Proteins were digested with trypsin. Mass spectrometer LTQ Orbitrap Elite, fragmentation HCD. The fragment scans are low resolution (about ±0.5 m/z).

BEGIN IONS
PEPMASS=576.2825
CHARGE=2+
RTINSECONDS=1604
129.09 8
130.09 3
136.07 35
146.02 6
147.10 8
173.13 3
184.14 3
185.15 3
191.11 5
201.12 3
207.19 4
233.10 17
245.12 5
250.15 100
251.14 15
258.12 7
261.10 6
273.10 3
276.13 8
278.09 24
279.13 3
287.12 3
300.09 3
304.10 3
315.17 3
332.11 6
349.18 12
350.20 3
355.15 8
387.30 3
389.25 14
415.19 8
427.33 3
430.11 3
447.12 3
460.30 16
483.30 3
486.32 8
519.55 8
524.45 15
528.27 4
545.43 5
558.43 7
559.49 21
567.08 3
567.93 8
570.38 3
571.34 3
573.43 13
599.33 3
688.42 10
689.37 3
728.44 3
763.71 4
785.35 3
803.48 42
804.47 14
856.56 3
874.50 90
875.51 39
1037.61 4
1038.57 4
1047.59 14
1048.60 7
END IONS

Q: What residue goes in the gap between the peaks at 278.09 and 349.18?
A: Peak-to-peak difference 71.09; matches alanine (A), residue mass 71.04.

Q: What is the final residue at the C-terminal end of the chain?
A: That is lysine (K).

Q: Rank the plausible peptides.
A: NYADDIALEK
Match probability: 0.99
Also possible: none

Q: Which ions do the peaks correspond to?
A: 147.10 is y1; 276.13 is y2; 389.25 is y3; 460.30 is y4; 573.43 is y5; 688.42 is y6; 803.48 is y7; 874.50 is y8; 1037.61 is y9; 278.09 is b2; 349.18 is b3; 129.09 is y1-H2O; 258.12 is y2-H2O; 785.35 is y7-H2O; 856.56 is y8-H2O; 261.10 is b2-NH3; 332.11 is b3-NH3; 447.12 is b4-NH3; 250.15 is a2; 136.07 is Y immonium; 350.20 is b3 isotope; 689.37 is y6 isotope; 804.47 is y7 isotope; 875.51 is y8 isotope

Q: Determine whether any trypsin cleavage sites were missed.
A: None.

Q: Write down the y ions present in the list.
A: y1, y2, y3, y4, y5, y6, y7, y8 and y9.

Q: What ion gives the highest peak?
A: What appears at m/z 250.15 is a2, namely the first 2 residues (NY), charge 1+, minus CO.

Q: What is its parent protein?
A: 5-methylthioadenosine/S-adenosylhomocysteine deaminase (mtaD, B8I476, Ruminiclostridium cellulolyticum), residues 75 to 84.